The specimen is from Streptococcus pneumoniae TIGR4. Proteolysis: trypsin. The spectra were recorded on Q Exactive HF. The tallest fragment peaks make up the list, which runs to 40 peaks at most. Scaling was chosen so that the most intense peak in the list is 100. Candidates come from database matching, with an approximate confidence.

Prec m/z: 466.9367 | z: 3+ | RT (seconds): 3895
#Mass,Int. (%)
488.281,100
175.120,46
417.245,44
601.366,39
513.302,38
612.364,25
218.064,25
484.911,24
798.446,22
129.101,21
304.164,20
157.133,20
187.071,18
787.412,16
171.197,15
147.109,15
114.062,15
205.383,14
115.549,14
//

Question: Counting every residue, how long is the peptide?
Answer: Residue count: 13.

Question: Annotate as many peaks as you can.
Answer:
| m/z | ion |
|---|---|
| 175.120 | y(1) +R |
| 304.164 | y(2) +E |
| 417.245 | y(3) +L |
| 488.281 | y(4) +A |
| 601.366 | y(5) +L |
| 513.302 | b(5) |
| 612.364 | b(6) +V |
| 798.446 | b(8) +DA |
| 187.071 | int(DA) |

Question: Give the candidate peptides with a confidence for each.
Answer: KAAEIVDALALER (secure, 99%)

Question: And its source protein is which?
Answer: Penicillin-binding protein 1B (pbp1B, A0A0H2URX1), residues 199 to 211.